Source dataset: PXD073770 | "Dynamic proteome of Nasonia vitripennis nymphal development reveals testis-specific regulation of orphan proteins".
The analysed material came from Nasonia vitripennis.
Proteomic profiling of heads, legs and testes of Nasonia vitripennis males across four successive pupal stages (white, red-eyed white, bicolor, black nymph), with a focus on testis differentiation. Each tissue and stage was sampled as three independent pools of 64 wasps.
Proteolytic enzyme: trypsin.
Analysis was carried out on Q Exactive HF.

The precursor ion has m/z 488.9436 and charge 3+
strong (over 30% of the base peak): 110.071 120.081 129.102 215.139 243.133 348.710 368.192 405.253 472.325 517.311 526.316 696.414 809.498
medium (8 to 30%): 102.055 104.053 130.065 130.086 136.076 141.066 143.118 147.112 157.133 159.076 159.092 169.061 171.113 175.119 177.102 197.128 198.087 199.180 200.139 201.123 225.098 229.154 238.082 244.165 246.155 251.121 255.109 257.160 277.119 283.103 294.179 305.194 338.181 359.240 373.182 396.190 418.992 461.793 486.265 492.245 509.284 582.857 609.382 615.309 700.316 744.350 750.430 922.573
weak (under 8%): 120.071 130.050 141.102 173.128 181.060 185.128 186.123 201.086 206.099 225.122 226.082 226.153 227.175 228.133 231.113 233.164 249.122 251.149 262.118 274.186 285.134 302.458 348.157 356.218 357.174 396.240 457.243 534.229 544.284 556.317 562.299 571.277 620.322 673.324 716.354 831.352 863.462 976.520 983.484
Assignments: a1 = 102.06, imm H = 110.07, internal GI-CO = 143.12, internal IA-CO = 157.13, a2 = 159.08, b2-H2O = 169.06, internal GI = 171.11, internal IS-CO = 173.13, y1 = 175.12, internal IA = 185.13, internal LI-CO = 199.18, internal IS = 201.12, internal IE-CO = 215.14, internal SH = 225.10, internal IE-H2O = 225.12, b3-H2O = 226.08, internal LI = 227.18, internal GGI = 228.13, internal IE = 243.13, y2 = 246.16, internal HI = 251.15, b4-H2O = 283.10, y5^2+ = 305.19, internal ISH = 338.18, y6^2+ = 348.71, internal IEL = 356.22, internal GGIE = 357.17, y3 = 359.24, b5-H2O = 396.19, y7^2+ = 405.25, y8^2+ = 461.79, y4 = 472.33, y9-H2O^2+ = 517.31, y9^2+ = 526.32, y10^2+ = 582.86, y5 = 609.38, y6 = 696.41, y7 = 809.50, y8 = 922.57
Candidate sequences:
1) EGGGIELISHIIAR	0.99
Chemical formula: C64H109N19O20 | Mass error: -0.4 ppm | Intensity explained: 56% | Bonds covered: 10 of 13 | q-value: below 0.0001 | Protein's organism: Nasonia vitripennis